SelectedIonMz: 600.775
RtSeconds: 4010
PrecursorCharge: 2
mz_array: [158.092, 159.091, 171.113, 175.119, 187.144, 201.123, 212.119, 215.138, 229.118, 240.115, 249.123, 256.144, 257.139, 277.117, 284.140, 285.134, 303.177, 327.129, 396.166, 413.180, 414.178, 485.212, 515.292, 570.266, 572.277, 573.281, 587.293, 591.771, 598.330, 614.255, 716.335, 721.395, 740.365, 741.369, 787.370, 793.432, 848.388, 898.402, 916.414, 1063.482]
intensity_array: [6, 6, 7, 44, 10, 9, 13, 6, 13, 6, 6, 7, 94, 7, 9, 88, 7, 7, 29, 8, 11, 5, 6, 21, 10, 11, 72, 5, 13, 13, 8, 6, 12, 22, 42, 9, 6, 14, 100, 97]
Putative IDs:
1. HFEAEPWER	99%
Theoretical neutral mass: 1199.5360 Da
Intensity explained: 80%
Protein match: DNA gyrase subunit A (gyrA, Q5LRS4)
Location: 750-758
Organism: Ruegeria pomeroyi
Measured neutral mass: 1199.535 Da
Labelled peaks: {"y1": 175.119, "y4": 587.293, "y5": 716.335, "y6": 787.370, "y7": 916.414, "y8": 1063.482, "b2": 285.134, "b3": 414.178, "b4": 485.212, "b5": 614.255, "y1-17": 158.092, "y4-17": 570.266, "y7-18": 898.402, "b3-18": 396.166, "a2": 257.139, "parent-18(2+)": 591.771, "internal FE-28": 249.123, "internal PW-28": 256.144, "internal FE": 277.117, "internal PW": 284.140, "internal EPW": 413.180, "imm(W)": 159.091}

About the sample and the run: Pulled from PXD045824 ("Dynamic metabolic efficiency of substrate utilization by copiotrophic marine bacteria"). The study covers Alteromonas macleodii and Ruegeria pomeroyi DSS-3. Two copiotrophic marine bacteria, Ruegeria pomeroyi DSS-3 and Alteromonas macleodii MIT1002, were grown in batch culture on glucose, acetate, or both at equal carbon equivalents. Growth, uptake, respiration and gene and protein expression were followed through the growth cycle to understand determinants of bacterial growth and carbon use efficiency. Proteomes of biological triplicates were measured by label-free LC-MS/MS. Experimental condition: strain: DSS-3; material: cells; medium: acetate. The sample was digested using trypsin. Note that the instrument was Orbitrap Fusion.